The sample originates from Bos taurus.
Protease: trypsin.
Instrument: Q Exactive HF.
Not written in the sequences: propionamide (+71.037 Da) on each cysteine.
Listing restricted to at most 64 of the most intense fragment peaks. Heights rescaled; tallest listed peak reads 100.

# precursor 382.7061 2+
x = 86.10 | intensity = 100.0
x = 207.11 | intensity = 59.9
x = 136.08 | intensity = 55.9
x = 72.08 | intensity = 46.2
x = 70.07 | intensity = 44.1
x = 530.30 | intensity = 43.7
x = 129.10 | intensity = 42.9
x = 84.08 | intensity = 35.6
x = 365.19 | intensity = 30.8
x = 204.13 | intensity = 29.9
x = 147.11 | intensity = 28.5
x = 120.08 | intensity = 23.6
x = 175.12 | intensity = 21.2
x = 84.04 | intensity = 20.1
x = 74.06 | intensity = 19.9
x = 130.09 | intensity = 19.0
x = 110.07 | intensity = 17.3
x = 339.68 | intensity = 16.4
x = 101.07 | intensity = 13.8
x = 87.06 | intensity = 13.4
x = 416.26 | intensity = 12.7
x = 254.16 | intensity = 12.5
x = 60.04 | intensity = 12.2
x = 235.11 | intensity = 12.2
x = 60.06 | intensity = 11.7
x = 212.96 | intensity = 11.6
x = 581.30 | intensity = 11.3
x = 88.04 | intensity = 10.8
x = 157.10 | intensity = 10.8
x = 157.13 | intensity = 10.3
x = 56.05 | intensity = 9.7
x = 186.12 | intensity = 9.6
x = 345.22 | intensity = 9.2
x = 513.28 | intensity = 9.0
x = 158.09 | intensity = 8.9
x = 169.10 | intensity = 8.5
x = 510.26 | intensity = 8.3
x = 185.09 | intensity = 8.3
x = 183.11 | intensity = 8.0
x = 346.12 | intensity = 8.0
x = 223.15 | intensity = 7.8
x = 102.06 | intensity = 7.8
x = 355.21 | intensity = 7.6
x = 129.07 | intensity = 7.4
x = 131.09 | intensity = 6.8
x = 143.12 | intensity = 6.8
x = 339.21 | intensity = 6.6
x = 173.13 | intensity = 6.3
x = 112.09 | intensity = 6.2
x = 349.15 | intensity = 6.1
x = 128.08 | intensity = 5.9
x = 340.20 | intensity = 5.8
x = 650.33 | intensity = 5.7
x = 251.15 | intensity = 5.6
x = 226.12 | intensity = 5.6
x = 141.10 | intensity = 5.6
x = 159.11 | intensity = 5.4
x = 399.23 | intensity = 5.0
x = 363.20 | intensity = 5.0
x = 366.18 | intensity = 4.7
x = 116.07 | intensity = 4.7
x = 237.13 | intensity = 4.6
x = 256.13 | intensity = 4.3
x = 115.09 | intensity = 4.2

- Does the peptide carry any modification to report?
  No modifications to list.

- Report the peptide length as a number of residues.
  Residue count: 7.

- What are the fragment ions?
  y_1 175.12
y_3 345.22
y_4 416.26
y_5 530.30
b_2 235.11
b_3 349.15
y_1-NH3 158.09
y_4-NH3 399.23
y_5-NH3 513.28
a_2 207.11
imm. L/I 86.10
imm. N 87.06
imm. R-NH3 112.09
imm. Y 136.08

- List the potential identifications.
  AYNAGIR, 0.90

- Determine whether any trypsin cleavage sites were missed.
  It has none.